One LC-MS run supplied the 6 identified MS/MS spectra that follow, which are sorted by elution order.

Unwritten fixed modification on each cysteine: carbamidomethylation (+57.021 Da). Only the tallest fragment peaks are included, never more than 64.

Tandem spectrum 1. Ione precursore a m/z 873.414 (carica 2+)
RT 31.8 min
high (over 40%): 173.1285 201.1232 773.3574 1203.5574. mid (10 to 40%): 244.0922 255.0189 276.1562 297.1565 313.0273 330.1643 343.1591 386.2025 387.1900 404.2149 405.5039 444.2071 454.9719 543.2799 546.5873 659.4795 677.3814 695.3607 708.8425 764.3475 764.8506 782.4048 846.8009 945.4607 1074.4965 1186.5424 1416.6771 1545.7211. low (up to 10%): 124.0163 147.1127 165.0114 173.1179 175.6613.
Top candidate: TVENVEEYSYKQEK
Conf.: firm
Explained peaks:
147.1127 y1 +K
276.1562 y2 +E
404.2149 y3 +Q
695.3607 y5 +YK
782.4048 y6 +S
945.4607 y7 +Y
1074.4965 y8 +E
1203.5574 y9 +E
1416.6771 y11 +NV
708.8425 y11(2+)
1545.7211 y12 +E
773.3574 y12(2+)
201.1232 b2 +TV
330.1643 b3 +E
444.2071 b4 +N
543.2799 b5 +V
386.2025 y3-18
387.1900 y3-17
1186.5424 y9-17
764.3475 y12-18(2+)
764.8506 y12-17(2+)
173.1285 a2
244.0922 internal-EN
343.1591 internal-VEN

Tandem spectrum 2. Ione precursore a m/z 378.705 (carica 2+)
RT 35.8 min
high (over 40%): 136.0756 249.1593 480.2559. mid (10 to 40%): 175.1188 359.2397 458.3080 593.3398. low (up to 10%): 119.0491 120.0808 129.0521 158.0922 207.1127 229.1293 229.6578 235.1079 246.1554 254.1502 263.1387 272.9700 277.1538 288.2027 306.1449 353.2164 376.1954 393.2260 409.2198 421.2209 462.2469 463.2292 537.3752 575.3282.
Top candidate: YISFAR
Conf.: firm
Explained peaks:
175.1188 y1 +R
246.1554 y2 +A
393.2260 y3 +F
480.2559 y4 +S
593.3398 y5 +I
277.1538 b2 +YI
158.0922 y1-17
229.1293 y2-17
376.1954 y3-17
462.2469 y4-18
463.2292 y4-17
575.3282 y5-18
249.1593 a2
207.1127 internal-SF-28
235.1079 internal-SF
306.1449 internal-SFA
120.0808 imm F
136.0756 imm Y

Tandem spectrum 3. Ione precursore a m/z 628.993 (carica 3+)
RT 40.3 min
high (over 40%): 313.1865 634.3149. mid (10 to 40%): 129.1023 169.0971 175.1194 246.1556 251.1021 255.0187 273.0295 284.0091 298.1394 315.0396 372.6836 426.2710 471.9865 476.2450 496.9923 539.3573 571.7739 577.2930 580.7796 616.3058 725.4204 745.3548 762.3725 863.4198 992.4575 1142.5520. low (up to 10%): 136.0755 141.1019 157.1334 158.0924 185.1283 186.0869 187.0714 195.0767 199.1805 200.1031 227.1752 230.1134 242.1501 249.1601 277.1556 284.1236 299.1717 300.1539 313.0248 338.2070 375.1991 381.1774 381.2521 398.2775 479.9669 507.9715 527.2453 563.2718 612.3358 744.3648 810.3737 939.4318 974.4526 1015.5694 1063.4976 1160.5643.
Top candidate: LAQLLGEPAETQGTTEAR
Conf.: firm
Explained peaks:
175.1194 y1 +R
246.1556 y2 +A
375.1991 y3 +E
476.2450 y4 +T
577.2930 y5 +T
634.3149 y6 +G
762.3725 y7 +Q
863.4198 y8 +T
992.4575 y9 +E
1063.4976 y10 +A
580.7796 y11(2+) +P
185.1283 b2 +LA
313.1865 b3 +Q
426.2710 b4 +L
539.3573 b5 +L
725.4204 b7 +GE
158.0924 y1-17
230.1134 y4-17(2+)
616.3058 y6-18
744.3648 y7-18
372.6836 y7-18(2+)
974.4526 y9-18
1142.5520 y11-18
571.7739 y11-18(2+)
157.1334 a2
398.2775 a4
141.1019 internal-PA-28
169.0971 internal-PA
186.0869 internal-QG
187.0714 internal-GE
199.1805 internal-LL-28
200.1031 internal-AQ
227.1752 internal-LL
242.1501 internal-QL
284.1236 internal-GEP
298.1394 internal-EPA
300.1539 internal-LGE
527.2453 internal-PAETQ

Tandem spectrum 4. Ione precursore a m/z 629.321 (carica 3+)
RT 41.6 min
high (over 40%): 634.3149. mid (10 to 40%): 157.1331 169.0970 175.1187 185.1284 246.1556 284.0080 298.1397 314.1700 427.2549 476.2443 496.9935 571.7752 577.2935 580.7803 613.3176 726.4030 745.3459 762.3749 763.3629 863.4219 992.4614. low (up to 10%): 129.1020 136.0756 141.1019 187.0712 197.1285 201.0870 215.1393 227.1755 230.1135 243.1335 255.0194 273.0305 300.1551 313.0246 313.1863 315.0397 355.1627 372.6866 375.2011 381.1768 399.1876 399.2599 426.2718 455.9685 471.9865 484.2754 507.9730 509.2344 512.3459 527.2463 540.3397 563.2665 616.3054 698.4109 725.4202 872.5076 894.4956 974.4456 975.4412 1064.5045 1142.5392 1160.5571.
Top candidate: LAQ(deam)LLGEPAETQGTTEAR
Conf.: firm
Explained peaks:
175.1187 y1 +R
246.1556 y2 +A
375.2011 y3 +E
476.2443 y4 +T
577.2935 y5 +T
634.3149 y6 +G
762.3749 y7 +Q
863.4219 y8 +T
992.4614 y9 +E
1160.5571 y11 +PA
580.7803 y11(2+)
185.1284 b2 +LA
314.1700 b3 +Q(deam)
427.2549 b4 +L
540.3397 b5 +L
726.4030 b7 +GE
894.4956 b9 +PA
230.1135 y4-17(2+)
616.3054 y6-18
745.3459 y7-17
372.6866 y7-18(2+)
974.4456 y9-18
975.4412 y9-17
1142.5392 y11-18
571.7752 y11-18(2+)
157.1331 a2
399.2599 a4
512.3459 a5
698.4109 a7
141.1019 internal-PA-28
169.0970 internal-PA
187.0712 internal-GE
201.0870 internal-AQ(deam)
215.1393 internal-Q(deam)L-28
227.1755 internal-LL
243.1335 internal-Q(deam)L
298.1397 internal-EPA
300.1551 internal-LGE
355.1627 internal-GEPA
399.1876 internal-PAET
527.2463 internal-PAETQ

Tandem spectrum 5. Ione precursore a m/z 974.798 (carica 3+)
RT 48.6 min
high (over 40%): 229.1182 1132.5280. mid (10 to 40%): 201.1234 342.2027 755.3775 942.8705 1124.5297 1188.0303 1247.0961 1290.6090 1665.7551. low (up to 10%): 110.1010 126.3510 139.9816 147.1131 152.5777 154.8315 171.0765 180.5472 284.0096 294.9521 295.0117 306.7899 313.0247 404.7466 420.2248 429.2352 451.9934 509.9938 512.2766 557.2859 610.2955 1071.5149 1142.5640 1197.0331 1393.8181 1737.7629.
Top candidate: DLLSTQPSETLASSDSFASTQPTHSWK with an M+1 precursor
Conf.: good
Explained peaks:
147.1131 y1 +K
420.2248 y3 +SW
557.2859 y4 +H
755.3775 y6 +PT
1071.5149 y9 +STQ
1142.5640 y10 +A
1665.7551 y15
1132.5280 y21(2+)
1247.0961 y23(2+) +TQ
1290.6090 y24(2+) +S
229.1182 b2 +DL
342.2027 b3 +L
429.2352 b4 +S
1188.0303 y22-17(2+)
512.2766 b5-18
201.1234 a2

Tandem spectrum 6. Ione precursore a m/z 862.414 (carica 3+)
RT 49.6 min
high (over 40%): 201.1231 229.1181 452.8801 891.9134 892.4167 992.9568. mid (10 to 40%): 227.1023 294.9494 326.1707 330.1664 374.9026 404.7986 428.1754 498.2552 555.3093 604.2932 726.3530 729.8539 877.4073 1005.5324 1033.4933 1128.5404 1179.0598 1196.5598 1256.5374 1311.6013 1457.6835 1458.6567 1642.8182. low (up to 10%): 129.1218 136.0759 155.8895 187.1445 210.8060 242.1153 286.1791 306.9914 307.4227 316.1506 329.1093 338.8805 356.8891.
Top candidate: DITGTLSNPEVFN(deam)YGVETHEAYK
Conf.: good
Explained peaks:
877.4073 y7
1033.4933 y9 +GV
1196.5598 y10 +Y
1311.6013 y11 +N(deam)
1458.6567 y12 +F
892.4167 y15(2+) +PEV
992.9568 y17(2+) +SN
1128.5404 y20(2+) +GTL
1179.0598 y21(2+) +T
229.1181 b2 +DI
330.1664 b3 +T
201.1231 a2
227.1023 internal-PE
326.1707 internal-PEV
428.1754 internal-SNPE
136.0759 imm Y

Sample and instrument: In terms of species, the sample is from Homo sapiens. For digestion, trypsin was used. Fragmentation was done with HCD.